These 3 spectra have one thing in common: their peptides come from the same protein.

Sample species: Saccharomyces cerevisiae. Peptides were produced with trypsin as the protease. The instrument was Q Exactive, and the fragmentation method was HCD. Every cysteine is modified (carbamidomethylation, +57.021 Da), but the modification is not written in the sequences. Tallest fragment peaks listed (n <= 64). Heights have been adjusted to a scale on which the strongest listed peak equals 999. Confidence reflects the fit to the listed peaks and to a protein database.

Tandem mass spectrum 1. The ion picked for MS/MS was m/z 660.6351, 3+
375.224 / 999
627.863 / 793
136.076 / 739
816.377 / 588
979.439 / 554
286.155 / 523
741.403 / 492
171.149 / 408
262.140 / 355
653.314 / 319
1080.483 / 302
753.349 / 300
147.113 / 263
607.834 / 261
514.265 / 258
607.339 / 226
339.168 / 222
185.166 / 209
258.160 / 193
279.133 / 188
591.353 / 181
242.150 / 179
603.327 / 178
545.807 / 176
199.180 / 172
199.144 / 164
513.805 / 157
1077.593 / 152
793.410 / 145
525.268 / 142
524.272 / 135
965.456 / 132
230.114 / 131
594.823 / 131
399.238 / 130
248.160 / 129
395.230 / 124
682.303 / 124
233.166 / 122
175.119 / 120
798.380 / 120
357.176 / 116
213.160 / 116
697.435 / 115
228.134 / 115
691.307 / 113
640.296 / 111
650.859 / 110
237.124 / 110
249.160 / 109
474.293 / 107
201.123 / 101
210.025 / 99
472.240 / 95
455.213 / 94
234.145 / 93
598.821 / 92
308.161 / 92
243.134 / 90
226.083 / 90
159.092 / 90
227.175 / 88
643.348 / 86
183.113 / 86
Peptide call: QTLEADNQTYYEEFTK - confident
Explained peaks:
  136.076 Y immonium
  147.113 y(1)
  230.114 b(2)
  248.160 y(2)
  395.230 y(3)
  455.213 b(4)-NH3
  472.240 b(4)
  524.272 y(4)
  525.268 b(5)-H2O
  640.296 b(6)-H2O
  653.314 y(5)
  816.377 y(6)
  979.439 y(7)
  1080.483 y(8)

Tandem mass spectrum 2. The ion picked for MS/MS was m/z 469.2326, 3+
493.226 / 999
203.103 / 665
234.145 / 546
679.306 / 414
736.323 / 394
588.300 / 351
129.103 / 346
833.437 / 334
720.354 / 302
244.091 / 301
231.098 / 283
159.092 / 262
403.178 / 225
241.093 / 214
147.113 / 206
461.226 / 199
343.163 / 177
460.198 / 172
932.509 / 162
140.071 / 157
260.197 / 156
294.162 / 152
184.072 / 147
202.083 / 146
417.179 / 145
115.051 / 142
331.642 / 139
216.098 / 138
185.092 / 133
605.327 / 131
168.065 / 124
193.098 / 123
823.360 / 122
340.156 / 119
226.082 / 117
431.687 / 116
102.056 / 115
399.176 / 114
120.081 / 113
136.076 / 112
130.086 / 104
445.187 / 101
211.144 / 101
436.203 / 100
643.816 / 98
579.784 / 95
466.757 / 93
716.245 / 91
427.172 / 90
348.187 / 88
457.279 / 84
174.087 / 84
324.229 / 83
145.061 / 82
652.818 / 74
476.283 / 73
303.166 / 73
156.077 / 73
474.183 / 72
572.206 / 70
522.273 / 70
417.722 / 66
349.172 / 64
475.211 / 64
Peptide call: TENEVLDEKNSK - confident
Explained peaks:
  102.056 E immonium
  129.103 y(1)-H2O
  130.086 y(1)-NH3
  147.113 y(1)
  203.103 a(2)
  231.098 b(2)
  234.145 y(2)
  294.162 y(5)-H2O²⁺
  303.166 y(5)²⁺
  343.163 int(NEV)
  348.187 y(3)
  466.757 y(8)²⁺
  474.183 b(4)
  476.283 y(4)
  522.273 y(9)-H2O²⁺
  579.784 y(10)-NH3²⁺
  588.300 y(10)²⁺
  605.327 y(5)
  643.816 y(11)-H2O²⁺
  652.818 y(11)²⁺
  720.354 y(6)
  833.437 y(7)
  932.509 y(8)
Probably mixed in: GGSGWGSDSK [z=2] - b(2) 115.051, b(3) 202.083, y(3) 349.172, y(4) 436.203, b(5) 445.187, y(5) 493.226, y(6) 679.306, y(7) 736.323, y(8) 823.360

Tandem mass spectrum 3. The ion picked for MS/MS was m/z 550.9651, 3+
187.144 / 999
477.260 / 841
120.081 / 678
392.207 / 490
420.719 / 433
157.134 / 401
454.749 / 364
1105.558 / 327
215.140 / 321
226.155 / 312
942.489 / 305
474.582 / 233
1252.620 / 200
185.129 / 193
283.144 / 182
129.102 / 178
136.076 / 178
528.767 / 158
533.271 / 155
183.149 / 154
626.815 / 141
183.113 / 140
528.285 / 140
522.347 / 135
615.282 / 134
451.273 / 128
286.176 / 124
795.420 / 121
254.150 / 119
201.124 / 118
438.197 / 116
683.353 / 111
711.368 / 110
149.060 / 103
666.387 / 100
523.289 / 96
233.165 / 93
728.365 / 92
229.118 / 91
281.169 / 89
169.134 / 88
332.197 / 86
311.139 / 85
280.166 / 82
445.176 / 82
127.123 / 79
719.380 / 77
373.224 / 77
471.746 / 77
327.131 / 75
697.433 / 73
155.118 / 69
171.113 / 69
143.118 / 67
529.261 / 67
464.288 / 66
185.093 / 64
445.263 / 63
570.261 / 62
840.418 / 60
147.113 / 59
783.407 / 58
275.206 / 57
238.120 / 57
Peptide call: TLAIFYFEDYLKK - confident
Explained peaks:
  120.081 F immonium
  129.102 y(1)-H2O
  136.076 Y immonium
  147.113 y(1)
  187.144 a(2)
  215.140 b(2)
  275.206 y(2)
  286.176 b(3)
  332.197 int(AIF)
  471.746 y(7)²⁺
  626.815 y(9)²⁺
  666.387 y(5)
  683.353 y(10)²⁺
  795.420 y(6)
  942.489 y(7)
  1105.558 y(8)
  1252.620 y(9)

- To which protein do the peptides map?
  Ribosome biogenesis protein MAK21 (MAK21, Q12176).

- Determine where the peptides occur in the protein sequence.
  QTLEADNQTYYEEFTK (251-266), TLAIFYFEDYLKK (358-370), TENEVLDEKNSK (544-555).

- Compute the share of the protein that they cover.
  Together they cover 41 out of 1025 residues (4%).